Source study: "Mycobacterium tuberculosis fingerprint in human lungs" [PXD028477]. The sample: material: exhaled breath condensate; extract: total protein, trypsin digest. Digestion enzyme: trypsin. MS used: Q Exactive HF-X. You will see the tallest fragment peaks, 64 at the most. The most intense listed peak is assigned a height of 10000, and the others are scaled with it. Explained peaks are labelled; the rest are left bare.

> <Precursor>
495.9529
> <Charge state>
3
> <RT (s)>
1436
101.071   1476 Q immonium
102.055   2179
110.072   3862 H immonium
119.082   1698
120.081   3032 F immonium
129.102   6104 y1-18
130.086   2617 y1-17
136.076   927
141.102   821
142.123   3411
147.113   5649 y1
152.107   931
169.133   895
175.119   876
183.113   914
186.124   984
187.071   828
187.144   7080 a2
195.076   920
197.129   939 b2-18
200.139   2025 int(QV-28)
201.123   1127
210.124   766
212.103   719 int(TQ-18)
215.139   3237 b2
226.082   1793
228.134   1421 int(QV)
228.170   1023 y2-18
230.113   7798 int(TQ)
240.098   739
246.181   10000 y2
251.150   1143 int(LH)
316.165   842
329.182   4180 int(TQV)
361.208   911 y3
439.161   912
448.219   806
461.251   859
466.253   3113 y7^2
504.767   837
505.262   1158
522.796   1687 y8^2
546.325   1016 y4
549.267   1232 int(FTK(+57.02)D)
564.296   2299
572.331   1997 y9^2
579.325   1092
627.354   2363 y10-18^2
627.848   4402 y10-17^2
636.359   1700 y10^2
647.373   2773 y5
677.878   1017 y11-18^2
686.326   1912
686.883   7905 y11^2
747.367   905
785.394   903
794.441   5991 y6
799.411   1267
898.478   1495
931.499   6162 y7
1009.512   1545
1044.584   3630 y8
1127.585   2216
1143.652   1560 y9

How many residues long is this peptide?
12 amino acid residues.

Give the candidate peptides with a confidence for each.
ITQVLHFTK(+57.02)DVK
Confidence in the match: 90%

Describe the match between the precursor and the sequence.
Taking 495.9523 as the calculated m/z, the error equals +1.2 ppm.

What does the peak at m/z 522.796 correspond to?
The peak at m/z 522.796 is y8^2: the last 8 residues (LHFTKDVK), charge 2+.

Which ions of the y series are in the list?
y1, y2, y3, y4, y5, y6, y7, y8, y9, y10 and y11.

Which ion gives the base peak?
Peak m/z 246.181 -> y2: the last 2 residues (VK), charge 1+.